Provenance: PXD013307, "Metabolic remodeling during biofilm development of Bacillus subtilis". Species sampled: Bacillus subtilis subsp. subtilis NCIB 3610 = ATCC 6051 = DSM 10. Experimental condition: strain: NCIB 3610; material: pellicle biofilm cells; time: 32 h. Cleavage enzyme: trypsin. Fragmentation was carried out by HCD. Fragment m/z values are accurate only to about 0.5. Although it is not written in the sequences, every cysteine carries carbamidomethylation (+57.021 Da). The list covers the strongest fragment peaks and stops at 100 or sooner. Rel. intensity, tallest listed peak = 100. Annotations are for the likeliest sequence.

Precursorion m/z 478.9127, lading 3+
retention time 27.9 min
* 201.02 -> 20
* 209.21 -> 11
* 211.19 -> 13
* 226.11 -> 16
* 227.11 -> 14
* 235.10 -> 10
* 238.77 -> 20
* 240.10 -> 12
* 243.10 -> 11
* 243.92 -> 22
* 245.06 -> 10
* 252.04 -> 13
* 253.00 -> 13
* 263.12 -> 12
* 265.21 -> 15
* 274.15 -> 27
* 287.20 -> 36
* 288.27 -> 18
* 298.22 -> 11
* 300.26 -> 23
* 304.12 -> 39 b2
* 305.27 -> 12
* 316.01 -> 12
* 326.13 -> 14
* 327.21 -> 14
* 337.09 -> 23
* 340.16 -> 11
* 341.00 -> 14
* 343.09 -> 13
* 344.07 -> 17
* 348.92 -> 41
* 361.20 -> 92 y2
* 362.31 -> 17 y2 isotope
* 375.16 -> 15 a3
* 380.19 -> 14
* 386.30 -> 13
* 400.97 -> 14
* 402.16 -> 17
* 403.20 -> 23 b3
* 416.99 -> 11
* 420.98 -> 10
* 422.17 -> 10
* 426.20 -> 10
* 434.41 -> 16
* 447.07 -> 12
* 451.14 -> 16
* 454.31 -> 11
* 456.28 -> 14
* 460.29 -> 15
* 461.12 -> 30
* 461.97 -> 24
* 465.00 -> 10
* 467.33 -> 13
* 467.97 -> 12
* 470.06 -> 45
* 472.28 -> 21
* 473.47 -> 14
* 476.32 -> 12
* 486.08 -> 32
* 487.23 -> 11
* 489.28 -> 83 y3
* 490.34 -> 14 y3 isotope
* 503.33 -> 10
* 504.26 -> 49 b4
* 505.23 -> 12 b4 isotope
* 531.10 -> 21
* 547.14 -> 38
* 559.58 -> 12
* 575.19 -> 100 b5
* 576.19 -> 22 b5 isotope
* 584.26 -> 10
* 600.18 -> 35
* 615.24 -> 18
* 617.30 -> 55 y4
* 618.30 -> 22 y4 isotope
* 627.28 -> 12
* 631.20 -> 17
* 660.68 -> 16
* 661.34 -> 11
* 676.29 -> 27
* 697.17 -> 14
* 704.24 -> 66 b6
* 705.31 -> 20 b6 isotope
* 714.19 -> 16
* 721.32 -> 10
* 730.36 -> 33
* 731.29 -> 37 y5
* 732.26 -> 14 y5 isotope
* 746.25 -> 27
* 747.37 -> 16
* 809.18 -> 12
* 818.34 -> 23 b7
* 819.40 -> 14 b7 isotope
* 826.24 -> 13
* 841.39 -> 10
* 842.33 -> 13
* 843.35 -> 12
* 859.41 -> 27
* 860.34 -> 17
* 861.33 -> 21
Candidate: FRVTAENQQWR
Assignment confidence: very high, 99%
Monoisotopic mass: 1433.7164 Da | Error: -0.1 ppm | Protein: Polyketide synthase PksR (pksR, O31784) | Organism: Bacillus subtilis | Precursor neutral mass: 1433.716 Da